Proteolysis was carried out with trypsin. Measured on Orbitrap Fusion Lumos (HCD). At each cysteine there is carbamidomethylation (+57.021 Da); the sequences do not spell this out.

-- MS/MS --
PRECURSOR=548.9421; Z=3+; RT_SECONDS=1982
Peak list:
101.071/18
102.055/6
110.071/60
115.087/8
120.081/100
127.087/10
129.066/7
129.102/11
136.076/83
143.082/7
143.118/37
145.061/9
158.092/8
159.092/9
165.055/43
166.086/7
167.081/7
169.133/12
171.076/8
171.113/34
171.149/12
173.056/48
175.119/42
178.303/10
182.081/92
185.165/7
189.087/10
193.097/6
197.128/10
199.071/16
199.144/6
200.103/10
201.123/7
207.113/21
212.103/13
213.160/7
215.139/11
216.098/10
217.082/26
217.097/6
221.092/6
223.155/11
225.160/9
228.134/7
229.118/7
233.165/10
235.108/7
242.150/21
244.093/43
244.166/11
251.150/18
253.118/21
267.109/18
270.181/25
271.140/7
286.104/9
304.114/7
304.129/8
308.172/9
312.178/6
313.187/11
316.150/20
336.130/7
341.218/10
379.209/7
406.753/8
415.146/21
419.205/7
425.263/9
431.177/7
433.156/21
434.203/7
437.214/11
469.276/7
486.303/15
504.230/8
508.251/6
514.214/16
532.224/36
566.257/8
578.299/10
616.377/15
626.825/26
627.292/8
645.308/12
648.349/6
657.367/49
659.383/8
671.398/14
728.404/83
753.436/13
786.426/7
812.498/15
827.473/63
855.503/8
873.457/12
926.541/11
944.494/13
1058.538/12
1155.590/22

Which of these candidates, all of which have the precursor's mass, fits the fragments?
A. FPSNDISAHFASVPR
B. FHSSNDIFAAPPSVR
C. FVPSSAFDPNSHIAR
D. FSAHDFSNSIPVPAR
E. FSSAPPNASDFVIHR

E. Totals of matched b and y ions: 1 for A, 1 for B, 1 for C, 2 for D and 12 for E.

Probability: 0.99
Matched peaks: {"imm F": 120.081, "imm H": 110.071, "y1": 175.119, "y11^2": 626.825, "y10": 1155.590, "a2": 207.113, "y5": 671.398, "y8": 944.494, "y9": 1058.538, "y7": 873.457, "y10^2": 578.299, "y3": 425.263, "y1-17": 158.092, "b3-18": 304.129, "b2": 235.108, "y6": 786.426, "b2-18": 217.097, "y2": 312.178}